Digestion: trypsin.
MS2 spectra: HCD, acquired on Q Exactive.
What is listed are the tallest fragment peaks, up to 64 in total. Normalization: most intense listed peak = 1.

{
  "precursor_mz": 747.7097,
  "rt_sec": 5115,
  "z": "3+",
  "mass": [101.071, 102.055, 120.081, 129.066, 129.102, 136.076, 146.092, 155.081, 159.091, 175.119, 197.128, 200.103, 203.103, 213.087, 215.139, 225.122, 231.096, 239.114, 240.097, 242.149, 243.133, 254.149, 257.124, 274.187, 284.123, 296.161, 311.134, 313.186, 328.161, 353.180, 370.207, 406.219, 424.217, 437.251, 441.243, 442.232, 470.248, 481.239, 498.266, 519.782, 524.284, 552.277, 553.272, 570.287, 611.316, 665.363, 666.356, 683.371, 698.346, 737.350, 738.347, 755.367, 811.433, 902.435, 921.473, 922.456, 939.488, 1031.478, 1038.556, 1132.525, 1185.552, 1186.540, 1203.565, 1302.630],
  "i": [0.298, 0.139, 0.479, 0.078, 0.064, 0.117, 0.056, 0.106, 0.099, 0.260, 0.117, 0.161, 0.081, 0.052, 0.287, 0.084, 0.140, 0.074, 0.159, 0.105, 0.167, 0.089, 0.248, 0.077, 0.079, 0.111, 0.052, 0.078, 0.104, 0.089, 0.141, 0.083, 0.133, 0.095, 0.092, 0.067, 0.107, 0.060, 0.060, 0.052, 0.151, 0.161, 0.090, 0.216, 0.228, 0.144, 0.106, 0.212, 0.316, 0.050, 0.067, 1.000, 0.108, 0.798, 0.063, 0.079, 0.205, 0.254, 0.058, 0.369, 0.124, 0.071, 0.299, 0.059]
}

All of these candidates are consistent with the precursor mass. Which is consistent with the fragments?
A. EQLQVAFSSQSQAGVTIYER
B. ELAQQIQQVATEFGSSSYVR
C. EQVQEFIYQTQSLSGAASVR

B, that is, ELAQQIQQVATEFGSSSYVR.

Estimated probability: 99%
Annotated peaks:
| m/z | ion |
|---|---|
| 101.07 | imm(Q) |
| 102.06 | a1 |
| 120.08 | imm(F) |
| 136.08 | imm(Y) |
| 175.12 | y1 |
| 200.10 | int. AQ |
| 203.10 | int. TE-CO |
| 213.09 | int. TE-H2O |
| 215.14 | a2 |
| 225.12 | b2-H2O |
| 231.10 | int. TE |
| 242.15 | int. QI |
| 243.13 | b2 |
| 257.12 | int. QQ |
| 274.19 | y2 |
| 296.16 | b3-H2O |
| 313.19 | int. LAQ |
| 328.16 | int. AQQ |
| 370.21 | int. QQI |
| 424.22 | b4-H2O |
| 437.25 | y3 |
| 441.24 | int. LAQQ |
| 442.23 | b4 |
| 498.27 | int. QQIQ |
| 524.28 | y4 |
| 552.28 | b5-H2O |
| 570.29 | b5 |
| 611.32 | y5 |
| 665.36 | b6-H2O |
| 683.37 | b6 |
| 698.35 | y6 |
| 737.35 | y7-H2O |
| 738.35 | y7-NH3 |
| 755.37 | y7 |
| 811.43 | b7 |
| 902.44 | y8 |
| 921.47 | b8-H2O |
| 922.46 | b8-NH3 |
| 939.49 | b8 |
| 1031.48 | y9 |
| 1038.56 | b9 |
| 1132.53 | y10 |
| 1185.55 | y11-H2O |
| 1186.54 | y11-NH3 |
| 1203.57 | y11 |
| 1302.63 | y12 |